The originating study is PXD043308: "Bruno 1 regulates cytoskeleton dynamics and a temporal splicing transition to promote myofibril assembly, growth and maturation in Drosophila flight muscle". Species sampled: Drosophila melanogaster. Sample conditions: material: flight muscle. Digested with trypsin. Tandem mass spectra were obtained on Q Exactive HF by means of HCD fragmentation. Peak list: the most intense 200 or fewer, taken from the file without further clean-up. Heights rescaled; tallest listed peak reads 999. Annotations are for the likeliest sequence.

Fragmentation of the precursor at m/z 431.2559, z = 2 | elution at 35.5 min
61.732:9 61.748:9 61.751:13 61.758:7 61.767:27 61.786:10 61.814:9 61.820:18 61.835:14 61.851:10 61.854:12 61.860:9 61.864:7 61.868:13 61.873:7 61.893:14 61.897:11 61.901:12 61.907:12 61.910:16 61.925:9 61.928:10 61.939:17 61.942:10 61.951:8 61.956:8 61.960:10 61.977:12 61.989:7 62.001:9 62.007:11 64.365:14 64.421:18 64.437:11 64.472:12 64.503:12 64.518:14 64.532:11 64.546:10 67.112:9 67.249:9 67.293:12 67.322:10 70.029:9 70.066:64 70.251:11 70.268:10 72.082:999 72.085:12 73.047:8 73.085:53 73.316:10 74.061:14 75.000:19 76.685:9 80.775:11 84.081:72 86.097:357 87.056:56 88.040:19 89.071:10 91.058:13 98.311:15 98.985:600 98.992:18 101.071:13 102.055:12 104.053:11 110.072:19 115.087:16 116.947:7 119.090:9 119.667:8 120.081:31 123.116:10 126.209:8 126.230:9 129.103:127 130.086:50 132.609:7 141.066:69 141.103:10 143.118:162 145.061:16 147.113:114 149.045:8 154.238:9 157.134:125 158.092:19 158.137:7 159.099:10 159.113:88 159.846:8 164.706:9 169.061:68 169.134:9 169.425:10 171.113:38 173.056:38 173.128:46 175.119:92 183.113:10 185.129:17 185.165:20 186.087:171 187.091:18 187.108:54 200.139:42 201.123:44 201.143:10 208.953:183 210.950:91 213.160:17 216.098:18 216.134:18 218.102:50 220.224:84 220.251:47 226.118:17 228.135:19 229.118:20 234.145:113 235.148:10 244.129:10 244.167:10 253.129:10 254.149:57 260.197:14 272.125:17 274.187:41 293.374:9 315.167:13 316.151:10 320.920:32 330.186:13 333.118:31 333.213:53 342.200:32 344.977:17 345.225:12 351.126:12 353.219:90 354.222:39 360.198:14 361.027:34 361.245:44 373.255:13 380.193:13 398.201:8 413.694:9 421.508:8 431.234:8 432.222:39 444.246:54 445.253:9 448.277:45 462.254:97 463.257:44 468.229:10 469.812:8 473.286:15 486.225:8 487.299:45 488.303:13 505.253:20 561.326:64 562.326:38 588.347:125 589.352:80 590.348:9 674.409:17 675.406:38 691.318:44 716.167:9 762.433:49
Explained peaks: {"72.082": "imm. V", "73.085": "imm. V iso1", "74.061": "imm. T", "84.081": "imm. K-NH3", "86.097": "imm. L/I", "87.056": "imm. N", "129.103": "y1-H2O", "130.086": "y1-NH3", "147.113": "y1", "159.113": "a2", "187.108": "b2", "260.197": "y2", "315.167": "internal SNL", "361.245": "y3", "448.277": "y4", "675.406": "y6", "762.433": "y7"}
Candidate sequences:
#1 VSNLSTLK [99%]
Modified residues: none | Formula: C37H68N10O13 | Monoisotopic mass: 860.4967 Da | Precursor mass error: +0.6 ppm | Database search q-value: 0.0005 | Source protein: Laminin subunit beta-1 (LanB1, P11046) | Organism: Drosophila melanogaster